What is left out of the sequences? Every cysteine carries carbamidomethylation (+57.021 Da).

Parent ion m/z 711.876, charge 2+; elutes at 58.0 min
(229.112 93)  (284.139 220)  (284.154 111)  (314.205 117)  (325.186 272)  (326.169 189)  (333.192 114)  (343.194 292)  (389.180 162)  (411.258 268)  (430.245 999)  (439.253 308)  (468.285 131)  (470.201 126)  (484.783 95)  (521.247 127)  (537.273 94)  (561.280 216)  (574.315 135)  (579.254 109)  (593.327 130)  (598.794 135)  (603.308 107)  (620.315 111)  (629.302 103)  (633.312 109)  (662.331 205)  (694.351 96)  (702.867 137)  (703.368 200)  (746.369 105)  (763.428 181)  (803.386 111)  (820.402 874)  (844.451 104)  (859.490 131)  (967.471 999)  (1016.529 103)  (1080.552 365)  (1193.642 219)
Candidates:
1) QTLLFSATMPWK 0.99
Mods: none
Bond coverage: 8 of 11
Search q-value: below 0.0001
Observed mass: 1421.737 Da
Fragment assignments:
m/z 284.139: internal-PW
m/z 325.186: b3-H2O
m/z 326.169: b3-NH3
m/z 333.192: y2
m/z 343.194: b3
m/z 430.245: y3
m/z 439.253: b4-NH3
m/z 561.280: y4
m/z 662.331: y5
m/z 702.867: precursor-H2O++
m/z 703.368: precursor-NH3++
m/z 803.386: y7-NH3
m/z 820.402: y7
m/z 844.451: b8-H2O
m/z 967.471: y8
m/z 1080.552: y9
m/z 1193.642: y10

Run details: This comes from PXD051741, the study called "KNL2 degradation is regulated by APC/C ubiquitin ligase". The sample was sourced from Arabidopsis thaliana. Sample details: extract: IgG bead affinity purification, in-gel tryptic digest. The enzyme used for digestion was trypsin. The peptides were measured on maXis.